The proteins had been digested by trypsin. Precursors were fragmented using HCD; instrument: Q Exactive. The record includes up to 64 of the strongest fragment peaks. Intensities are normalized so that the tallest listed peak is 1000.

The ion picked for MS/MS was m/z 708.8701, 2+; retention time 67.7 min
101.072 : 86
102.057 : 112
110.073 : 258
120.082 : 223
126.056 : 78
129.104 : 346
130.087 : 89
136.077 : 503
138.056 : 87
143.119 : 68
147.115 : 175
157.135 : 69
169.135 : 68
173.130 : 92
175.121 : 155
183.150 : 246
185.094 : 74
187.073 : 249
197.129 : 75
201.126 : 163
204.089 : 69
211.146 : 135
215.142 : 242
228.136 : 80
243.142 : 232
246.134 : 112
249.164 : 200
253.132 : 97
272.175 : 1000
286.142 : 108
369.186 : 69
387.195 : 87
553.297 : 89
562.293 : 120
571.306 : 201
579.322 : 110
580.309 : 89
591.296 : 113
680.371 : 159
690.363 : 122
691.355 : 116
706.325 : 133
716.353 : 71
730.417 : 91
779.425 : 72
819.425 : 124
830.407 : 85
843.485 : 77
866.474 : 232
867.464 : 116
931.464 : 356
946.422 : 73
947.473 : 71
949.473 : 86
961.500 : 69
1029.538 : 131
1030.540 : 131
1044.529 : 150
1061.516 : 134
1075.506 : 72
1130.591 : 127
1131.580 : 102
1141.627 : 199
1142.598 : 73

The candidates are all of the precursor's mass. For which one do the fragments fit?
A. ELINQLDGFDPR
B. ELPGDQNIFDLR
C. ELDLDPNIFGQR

A, i.e. ELINQLDGFDPR.

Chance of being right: 99%
What each peak is: 101.07 is Imm-Q, 102.06 is a1, 120.08 is Imm-F, 175.12 is y1, 215.14 is a2, 272.18 is y2, 286.14 is internal LDG, 580.31 is b5-H2O, 591.30 is y5, 706.33 is y6, 947.47 is y8, 1030.54 is b9, 1061.52 is y9